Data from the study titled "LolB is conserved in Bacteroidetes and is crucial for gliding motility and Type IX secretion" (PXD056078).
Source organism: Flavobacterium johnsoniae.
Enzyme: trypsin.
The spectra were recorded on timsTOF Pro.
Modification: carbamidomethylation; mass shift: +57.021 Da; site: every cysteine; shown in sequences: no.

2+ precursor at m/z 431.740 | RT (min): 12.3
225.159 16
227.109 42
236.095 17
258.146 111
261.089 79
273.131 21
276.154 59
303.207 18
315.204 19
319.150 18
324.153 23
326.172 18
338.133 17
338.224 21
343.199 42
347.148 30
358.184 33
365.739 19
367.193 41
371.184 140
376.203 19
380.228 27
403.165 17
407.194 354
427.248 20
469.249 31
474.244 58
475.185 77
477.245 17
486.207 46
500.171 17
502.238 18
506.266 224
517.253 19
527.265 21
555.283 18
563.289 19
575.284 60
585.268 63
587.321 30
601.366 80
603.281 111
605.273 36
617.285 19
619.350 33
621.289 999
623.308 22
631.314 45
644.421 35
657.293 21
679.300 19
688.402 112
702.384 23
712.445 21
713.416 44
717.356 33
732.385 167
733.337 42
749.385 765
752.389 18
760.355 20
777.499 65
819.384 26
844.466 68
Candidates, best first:
1. LKDVMEK 0.99
PTMs: none
Theoretical neutral mass: 861.4630 Da
Matched intensity: 60%
Bond coverage: 5 of 6
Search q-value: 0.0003
Taxon: Flavobacterium johnsoniae
Stretches of unproven order: E6-K7
Explained peaks: 276.154 = y2+, 407.194 = y3+, 506.266 = y4+, 621.289 = y5+, 749.385 = y6+, 587.321 = b5+, 258.146 = y2-H2O+, 603.281 = y5-H2O+, 225.159 = b2-NH3+, 261.089 = int. ME, 343.199 = int. KDV, 475.185 = int. DVME